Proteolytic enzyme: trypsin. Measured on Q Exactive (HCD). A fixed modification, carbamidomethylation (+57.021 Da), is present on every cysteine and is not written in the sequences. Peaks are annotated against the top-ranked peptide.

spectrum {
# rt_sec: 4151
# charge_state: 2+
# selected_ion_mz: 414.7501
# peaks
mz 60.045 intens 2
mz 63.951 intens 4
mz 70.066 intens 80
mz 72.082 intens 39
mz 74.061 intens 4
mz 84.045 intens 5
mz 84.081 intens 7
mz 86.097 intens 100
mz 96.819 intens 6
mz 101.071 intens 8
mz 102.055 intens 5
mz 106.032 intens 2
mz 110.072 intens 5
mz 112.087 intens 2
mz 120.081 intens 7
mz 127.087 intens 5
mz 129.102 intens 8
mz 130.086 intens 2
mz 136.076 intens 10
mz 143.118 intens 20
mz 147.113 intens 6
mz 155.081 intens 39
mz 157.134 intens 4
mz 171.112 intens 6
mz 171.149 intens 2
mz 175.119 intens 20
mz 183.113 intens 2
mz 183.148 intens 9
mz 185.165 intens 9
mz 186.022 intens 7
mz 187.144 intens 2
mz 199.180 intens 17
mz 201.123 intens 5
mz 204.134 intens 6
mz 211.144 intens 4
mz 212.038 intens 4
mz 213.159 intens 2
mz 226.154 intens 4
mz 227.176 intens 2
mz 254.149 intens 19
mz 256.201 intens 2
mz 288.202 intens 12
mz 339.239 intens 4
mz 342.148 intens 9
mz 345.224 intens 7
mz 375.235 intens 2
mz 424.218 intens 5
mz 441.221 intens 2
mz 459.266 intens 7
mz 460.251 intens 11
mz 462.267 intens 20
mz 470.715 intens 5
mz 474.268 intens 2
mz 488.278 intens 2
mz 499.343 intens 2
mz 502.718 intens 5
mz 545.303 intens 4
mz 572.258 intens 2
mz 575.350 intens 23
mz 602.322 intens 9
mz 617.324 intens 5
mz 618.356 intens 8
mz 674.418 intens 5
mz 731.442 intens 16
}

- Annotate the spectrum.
  86.097 (L/I immonium), 70.066 (P immonium), 72.082 (V immonium), 155.081 (b2), 575.350 (y5), 175.119 (y1), 462.267 (y4), 254.149 (b3), 731.442 (y7), 185.165 (int. VI-CO), 674.418 (y6), 201.123 (int. IS), 127.087 (a2), 226.154 (a3), 74.061 (T immonium), 60.045 (S immonium), 375.235 (y3), 112.087 (R-NH3 immonium), 183.113 (int. IS-H2O), 213.159 (int. VI)

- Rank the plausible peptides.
  PGVISVTR
Probability correct: 99%
Other candidates: none close

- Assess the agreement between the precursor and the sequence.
  The calculated value is m/z 414.7505, and the resulting error is -1.0 ppm.